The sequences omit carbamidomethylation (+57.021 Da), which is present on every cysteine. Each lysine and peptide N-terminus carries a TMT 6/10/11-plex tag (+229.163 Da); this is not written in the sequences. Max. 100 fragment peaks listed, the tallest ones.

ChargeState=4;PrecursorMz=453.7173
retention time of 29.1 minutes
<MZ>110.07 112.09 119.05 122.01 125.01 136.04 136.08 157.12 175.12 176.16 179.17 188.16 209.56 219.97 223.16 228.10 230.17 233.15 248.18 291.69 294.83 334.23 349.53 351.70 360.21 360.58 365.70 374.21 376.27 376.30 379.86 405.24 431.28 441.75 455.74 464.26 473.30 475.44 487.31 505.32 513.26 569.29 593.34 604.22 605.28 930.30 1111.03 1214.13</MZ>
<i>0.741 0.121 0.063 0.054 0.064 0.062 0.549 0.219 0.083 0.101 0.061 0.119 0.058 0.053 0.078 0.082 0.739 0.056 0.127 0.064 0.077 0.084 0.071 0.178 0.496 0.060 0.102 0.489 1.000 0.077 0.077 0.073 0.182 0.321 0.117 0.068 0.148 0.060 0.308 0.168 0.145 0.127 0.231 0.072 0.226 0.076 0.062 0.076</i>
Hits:
1. SRHHYDS[+79.9663]DEK - confident
PTMs: phosphorylation on S7
Elemental formula: C68[13C]8H117N20[15N]2O27P
Monoisotopic mass: 1810.8405 Da
Mass error: -0.2 ppm
Cleavages seen: 6 of 9
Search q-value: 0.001
Protein match: ATP-dependent RNA helicase DDX50 (DDX50, Q9BQ39)
Organism: Homo sapiens
Observed mass: 1810.840 Da
Order not fixed by the main ion series: S1-R2, S7-D8
Assignments: 110.07 imm. H, 112.09 imm. R-NH3, 136.08 imm. Y, 230.17 intact tag, 365.70 b4-NH3++, 374.21 b4++, 376.27 y1, 455.74 b5++, 473.30 b2, 487.31 y2-H2O, 505.32 y2, 513.26 b6++, 593.34 b3-NH3, 605.28 b8-H3PO4++

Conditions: Taxonomy: Homo sapiens. Experimental condition: material: biliary tract cancer cells; strain: KKU-055; time: 30 min; extract: Fe(III)-IMAC phosphopeptide enrichment. The protein sample was treated with trypsin for digestion. Measured on Q Exactive.